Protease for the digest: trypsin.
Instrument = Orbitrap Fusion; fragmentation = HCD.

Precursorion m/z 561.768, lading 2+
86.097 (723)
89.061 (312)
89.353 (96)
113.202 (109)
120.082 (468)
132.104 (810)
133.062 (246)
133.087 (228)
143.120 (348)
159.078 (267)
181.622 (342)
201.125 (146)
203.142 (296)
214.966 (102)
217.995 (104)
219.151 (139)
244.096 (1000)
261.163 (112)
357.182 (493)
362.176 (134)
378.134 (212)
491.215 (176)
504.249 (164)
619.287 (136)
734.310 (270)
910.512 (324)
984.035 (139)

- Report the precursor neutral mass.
  1121.521 Da = 2 × (m/z − 1.00728).

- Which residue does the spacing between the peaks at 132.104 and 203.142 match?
  Subtraction gives 71.038, which matches the residue mass of alanine (A) (71.037).

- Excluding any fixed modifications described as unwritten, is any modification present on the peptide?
  The answer is no.

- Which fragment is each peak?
  132.104 y1 +L, 203.142 y2 +A, 244.096 b2 +DQ, 357.182 b3 +L, 504.249 b4 +F, 619.287 b5 +D, 734.310 b6 +D, 159.078 internal-SA, 261.163 internal-LF, 378.134 internal-FDD, 86.097 L/I immonium, 120.082 F immonium

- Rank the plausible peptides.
  DQLFDDVSAL
Match confidence: 99%

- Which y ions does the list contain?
  y1 and y2.